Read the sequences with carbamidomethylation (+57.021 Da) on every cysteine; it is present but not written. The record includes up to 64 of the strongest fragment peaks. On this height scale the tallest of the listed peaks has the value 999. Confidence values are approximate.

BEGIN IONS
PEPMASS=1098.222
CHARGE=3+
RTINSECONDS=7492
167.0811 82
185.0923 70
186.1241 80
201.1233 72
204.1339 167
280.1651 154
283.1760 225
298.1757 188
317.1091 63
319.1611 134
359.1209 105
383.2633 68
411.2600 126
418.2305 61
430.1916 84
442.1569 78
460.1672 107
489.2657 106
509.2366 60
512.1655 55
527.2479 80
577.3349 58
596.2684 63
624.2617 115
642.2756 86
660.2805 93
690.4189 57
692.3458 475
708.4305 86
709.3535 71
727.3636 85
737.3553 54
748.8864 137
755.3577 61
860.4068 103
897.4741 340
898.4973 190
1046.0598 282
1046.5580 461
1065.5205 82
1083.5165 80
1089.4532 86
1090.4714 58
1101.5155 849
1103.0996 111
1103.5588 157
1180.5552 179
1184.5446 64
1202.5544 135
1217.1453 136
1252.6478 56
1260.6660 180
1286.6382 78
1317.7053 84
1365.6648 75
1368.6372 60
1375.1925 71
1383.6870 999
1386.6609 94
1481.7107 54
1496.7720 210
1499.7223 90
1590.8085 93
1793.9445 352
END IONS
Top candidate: LSTN(deam)GADLSGGDLPSLPSILPGKPGSGGAGEAVDGK
Confidence in the match: 80%
Annotation:
167.0811  internal-PS-H2O
185.0923  internal-PS
186.1241  y2-H2O
201.1233  b2
204.1339  y2
280.1651  internal-LPS-H2O
283.1760  internal-PGK
298.1757  internal-LPS
317.1091  internal-SGGD
319.1611  y3
359.1209  internal-N(deam)GAD
411.2600  internal-LPSL
418.2305  y4
489.2657  y5
527.2479  b6-H2O
642.2756  b7-H2O
660.2805  b7
692.3458  y16++
748.8864  y17++
755.3577  b8-H2O
860.4068  b9
897.4741  y20++
1046.0598  y23++
1046.5580  y23++ isotope
1083.5165  y13-H2O
1101.5155  y13
1184.5446  b13-H2O
1202.5544  b13
1217.1453  b26++
1260.6660  y28++
1286.6382  y15
1365.6648  y16-H2O
1368.6372  b15-H2O
1383.6870  y16
1481.7107  b16-H2O
1496.7720  y17
1499.7223  b16
1793.9445  y20

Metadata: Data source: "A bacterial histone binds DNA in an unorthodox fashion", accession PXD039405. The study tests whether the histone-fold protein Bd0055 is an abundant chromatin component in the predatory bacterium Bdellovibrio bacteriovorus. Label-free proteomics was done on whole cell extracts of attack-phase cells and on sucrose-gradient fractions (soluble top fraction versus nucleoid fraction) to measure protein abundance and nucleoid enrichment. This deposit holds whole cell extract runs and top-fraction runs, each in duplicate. Enzyme used for proteolysis: trypsin. Fragmented using HCD.